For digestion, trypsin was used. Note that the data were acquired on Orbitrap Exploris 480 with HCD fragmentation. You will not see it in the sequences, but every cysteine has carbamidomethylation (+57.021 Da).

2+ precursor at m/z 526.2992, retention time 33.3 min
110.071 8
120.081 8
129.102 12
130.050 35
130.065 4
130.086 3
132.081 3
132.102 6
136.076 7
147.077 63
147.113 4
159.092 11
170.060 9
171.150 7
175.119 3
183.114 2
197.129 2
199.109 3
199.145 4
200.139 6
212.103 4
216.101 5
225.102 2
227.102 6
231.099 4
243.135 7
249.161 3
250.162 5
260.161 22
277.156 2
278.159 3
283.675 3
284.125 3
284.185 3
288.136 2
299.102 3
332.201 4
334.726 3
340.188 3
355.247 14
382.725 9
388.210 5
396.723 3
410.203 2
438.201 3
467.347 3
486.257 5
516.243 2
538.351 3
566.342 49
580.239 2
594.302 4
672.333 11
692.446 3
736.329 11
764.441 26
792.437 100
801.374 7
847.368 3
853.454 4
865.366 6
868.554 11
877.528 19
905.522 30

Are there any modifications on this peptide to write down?
No.

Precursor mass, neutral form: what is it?
Using (m/z − 1.00728) × 2, the mass is 1050.584 Da.

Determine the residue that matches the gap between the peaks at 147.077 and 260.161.
Subtraction gives 113.084, which matches the residue mass of leucine or isoleucine (L/I) (113.084).

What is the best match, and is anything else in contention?
1) VVRPNPELQ	99%

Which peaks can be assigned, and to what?
130.050 is y1-NH3, 147.077 is y1, 171.150 is a2, 199.109 is PE-CO internal, 199.145 is b2, 212.103 is PN internal, 227.102 is PE internal, 243.135 is y2-NH3, 260.161 is y2, 283.675 is b5++, 332.201 is b6++, 340.188 is PEL internal, 355.247 is b3, 388.210 is b7-NH3++, 396.723 is b7++, 438.201 is PNPE internal, 486.257 is y4, 538.351 is a5, 566.342 is b5, 764.441 is a7, 792.437 is b7, 853.454 is y7, 877.528 is a8, 905.522 is b8

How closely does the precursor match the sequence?
Using the theoretical m/z of 526.2984, one obtains an error of +1.6 ppm.